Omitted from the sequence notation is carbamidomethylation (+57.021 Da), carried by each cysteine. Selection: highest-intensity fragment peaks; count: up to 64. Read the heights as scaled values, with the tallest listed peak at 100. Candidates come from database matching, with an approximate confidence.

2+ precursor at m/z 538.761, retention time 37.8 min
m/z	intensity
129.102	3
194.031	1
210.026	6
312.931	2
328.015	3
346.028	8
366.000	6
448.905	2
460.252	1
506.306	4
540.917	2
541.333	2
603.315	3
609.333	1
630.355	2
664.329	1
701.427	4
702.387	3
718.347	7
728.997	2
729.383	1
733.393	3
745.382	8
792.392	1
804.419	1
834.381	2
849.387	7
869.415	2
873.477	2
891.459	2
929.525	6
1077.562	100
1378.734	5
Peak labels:
* 603.32 = y5+
* 718.35 = y6+
* 849.39 = y7+
Best match: AGVMDSVNQR, probability 90%
Observed mass: 1075.507 Da | Order taken from the database: A1-V3, S6-R10

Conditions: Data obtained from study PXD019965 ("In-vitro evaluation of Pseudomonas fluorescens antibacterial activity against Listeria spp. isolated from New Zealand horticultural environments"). Species: Pseudomonas fluorescens. The sample: material: cells; medium: BHI broth; time: 24 h growth; extract: whole-cell lysate, tryptic digest. For digestion, trypsin was used. The peptides were measured on TripleTOF 6600.